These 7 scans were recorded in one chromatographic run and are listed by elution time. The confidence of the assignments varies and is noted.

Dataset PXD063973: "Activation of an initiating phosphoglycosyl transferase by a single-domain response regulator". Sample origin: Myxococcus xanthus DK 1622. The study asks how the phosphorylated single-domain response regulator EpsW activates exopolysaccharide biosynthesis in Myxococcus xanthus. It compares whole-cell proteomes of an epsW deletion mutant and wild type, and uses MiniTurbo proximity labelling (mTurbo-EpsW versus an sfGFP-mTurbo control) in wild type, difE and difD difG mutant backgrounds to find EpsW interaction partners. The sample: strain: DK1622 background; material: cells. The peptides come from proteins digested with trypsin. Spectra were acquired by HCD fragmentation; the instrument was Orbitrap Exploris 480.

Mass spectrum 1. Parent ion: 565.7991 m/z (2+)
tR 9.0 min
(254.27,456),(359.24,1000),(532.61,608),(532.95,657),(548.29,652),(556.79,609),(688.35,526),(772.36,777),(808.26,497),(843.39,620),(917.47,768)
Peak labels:
  359.24 y3
  556.79 precursor-H2O++
  772.36 b8
  843.39 b9
  917.47 y9
Potential peptides:
- GRAGTAEEALR, 0.90
Matched intensity: 53%
Bond coverage: 3 of 10

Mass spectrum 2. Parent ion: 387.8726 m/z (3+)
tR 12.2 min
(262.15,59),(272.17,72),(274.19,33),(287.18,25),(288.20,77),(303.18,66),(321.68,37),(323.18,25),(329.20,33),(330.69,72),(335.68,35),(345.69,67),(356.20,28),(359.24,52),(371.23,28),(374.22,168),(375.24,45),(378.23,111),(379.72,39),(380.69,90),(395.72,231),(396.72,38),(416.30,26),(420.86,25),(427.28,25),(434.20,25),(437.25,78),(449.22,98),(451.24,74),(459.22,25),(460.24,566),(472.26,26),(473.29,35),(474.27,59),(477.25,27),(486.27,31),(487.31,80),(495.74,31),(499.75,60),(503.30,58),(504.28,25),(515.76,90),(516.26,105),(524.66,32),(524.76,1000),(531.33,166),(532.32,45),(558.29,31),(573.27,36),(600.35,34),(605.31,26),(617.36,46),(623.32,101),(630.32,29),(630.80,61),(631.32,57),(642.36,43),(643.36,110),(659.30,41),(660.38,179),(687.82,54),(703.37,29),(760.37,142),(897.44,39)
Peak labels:
  288.20 y2
  375.24 y3
  395.72 y6++
  451.24 y7-H2O++
  460.24 y7++
  503.30 y4
  515.76 y8-H2O++
  524.76 y8++
  642.36 y5-NH3
Potential peptides:
- LEEMRQSIR, 0.95
Matched intensity: 41%
Bond coverage: 6 of 8

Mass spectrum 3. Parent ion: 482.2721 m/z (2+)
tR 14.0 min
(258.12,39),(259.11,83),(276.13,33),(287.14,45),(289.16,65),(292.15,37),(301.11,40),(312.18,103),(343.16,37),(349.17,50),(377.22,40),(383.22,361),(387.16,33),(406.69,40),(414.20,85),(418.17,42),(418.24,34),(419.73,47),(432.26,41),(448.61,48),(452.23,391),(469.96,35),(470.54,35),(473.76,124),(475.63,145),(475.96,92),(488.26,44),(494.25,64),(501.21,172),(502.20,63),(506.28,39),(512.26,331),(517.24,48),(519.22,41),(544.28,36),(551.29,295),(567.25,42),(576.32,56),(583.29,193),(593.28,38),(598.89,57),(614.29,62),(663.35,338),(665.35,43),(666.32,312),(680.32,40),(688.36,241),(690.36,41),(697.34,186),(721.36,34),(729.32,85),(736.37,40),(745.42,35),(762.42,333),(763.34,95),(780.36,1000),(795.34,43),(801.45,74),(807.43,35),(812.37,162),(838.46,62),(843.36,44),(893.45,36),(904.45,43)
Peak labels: nothing assigned
Potential peptides: no peptide assigned
Some peaks fit a peptide that may have been co-isolated: QFENLDNAEAHR (3+), giving b2 276.13, y2 312.18, y3 383.22, y4 512.26, y5 583.29, y6 697.34, y7 812.37

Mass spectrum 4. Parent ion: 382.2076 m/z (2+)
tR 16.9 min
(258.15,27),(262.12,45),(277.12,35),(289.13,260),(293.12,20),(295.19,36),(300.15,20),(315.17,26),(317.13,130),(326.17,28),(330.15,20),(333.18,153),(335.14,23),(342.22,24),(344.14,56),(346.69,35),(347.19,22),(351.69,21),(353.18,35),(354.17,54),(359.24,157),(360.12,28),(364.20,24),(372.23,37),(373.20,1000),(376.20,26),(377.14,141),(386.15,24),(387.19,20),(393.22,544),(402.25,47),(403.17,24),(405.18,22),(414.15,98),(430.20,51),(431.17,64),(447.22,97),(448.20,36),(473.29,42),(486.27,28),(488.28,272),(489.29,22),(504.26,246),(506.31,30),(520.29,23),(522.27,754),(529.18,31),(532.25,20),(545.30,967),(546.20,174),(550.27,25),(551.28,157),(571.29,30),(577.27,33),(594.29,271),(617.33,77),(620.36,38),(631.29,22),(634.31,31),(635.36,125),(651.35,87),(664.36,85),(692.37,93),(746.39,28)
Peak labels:
  342.22 y3-NH3
  346.69 y6++
  359.24 y3
  373.20 precursor-H2O++
  405.18 b4
  488.28 y4
  545.30 y5
  571.29 b6-H2O
  692.37 y6
Potential peptides:
- AFGELAR, 0.40
- AGLEFAR, 0.10
More than one peptide fits the precursor and some of the fragments.

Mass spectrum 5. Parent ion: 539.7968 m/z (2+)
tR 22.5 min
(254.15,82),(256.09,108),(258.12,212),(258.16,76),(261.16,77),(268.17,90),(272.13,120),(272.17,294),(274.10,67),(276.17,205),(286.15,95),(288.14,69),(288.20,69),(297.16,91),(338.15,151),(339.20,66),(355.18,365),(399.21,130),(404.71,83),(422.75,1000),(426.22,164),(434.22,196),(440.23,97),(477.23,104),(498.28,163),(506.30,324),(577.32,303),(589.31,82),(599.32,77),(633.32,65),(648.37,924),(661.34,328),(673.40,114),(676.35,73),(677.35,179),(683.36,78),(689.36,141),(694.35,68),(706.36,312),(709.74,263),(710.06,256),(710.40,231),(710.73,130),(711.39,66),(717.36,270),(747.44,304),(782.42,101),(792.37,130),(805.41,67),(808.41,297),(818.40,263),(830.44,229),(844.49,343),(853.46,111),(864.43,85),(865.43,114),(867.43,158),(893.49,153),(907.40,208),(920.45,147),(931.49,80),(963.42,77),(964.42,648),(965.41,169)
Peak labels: nothing assigned
Potential peptides: none found

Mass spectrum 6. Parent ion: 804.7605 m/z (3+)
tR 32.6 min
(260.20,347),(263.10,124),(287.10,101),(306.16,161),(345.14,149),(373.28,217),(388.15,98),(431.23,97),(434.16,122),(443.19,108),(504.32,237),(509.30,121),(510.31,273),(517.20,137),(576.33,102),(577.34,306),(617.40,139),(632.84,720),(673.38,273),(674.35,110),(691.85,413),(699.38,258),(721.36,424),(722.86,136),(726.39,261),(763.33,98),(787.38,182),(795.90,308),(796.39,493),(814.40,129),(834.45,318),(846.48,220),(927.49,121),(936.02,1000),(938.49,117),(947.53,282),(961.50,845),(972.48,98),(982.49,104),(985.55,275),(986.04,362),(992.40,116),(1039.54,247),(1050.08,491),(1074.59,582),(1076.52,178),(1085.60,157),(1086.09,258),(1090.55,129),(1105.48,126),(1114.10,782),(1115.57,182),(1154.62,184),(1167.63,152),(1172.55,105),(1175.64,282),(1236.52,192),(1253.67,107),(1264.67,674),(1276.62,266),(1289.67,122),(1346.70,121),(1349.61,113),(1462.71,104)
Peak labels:
  443.19 b5
  936.02 y16++
  985.55 y17++
  1050.08 y18++
  1085.60 y19++
  1114.10 y20++
Potential peptides:
- NAGAEVPYTILRPDRIPC(cam)GITV, 0.60

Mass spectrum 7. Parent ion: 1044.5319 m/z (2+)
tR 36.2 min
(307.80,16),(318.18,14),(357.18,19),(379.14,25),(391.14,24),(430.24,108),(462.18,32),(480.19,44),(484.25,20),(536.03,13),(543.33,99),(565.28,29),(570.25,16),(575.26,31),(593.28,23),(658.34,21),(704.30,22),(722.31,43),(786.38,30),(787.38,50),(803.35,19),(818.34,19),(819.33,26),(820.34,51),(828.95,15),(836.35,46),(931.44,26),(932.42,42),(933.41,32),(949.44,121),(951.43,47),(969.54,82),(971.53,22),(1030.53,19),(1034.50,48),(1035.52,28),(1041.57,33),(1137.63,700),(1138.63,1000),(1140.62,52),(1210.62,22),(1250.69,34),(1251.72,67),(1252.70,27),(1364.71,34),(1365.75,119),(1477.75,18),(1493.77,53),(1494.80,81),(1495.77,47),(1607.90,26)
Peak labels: nothing assigned
Potential peptides: not identified
Some peaks fit a peptide that may have been co-isolated: AC(cam)FTLENIPAPTLDLPGTR (2+), giving b3 379.14, y4 430.24, b4 480.19, y5 543.33, b5 593.28, b6 722.31, b8 949.44, y9 969.54, y11 1137.63